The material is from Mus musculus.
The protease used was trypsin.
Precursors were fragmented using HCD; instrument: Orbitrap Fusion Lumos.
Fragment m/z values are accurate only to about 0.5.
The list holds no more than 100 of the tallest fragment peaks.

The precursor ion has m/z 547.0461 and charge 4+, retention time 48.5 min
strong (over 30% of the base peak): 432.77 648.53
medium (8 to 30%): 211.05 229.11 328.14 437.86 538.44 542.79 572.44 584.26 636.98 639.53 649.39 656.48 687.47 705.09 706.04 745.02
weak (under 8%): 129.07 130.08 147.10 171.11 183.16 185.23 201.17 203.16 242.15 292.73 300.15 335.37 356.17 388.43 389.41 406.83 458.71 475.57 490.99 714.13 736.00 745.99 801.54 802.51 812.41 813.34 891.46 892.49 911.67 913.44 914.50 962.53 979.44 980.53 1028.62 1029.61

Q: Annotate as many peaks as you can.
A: {"129.07": "y1-H2O", "147.10": "y1", "183.16": "b2-NH3", "242.15": "y2-H2O", "292.73": "b5²⁺", "328.14": "a3", "356.17": "b3", "388.43": "y3", "406.83": "b7²⁺", "458.71": "y11³⁺", "542.79": "prec-H2O⁴⁺", "572.44": "y9²⁺", "584.26": "b5", "687.47": "y11²⁺", "736.00": "y12-H2O²⁺", "745.02": "y12²⁺", "812.41": "b7", "813.34": "b7 13C", "913.44": "b8", "1028.62": "y8"}

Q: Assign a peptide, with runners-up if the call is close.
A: AQRIDLDTEDNIYHLKIK - very strong, 99%

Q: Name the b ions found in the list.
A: b3, b5, b7 and b8.

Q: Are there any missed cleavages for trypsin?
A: 2, on the C-terminal side of R3 and K16.

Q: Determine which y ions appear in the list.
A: y1, y3, y8, y9, y11 and y12.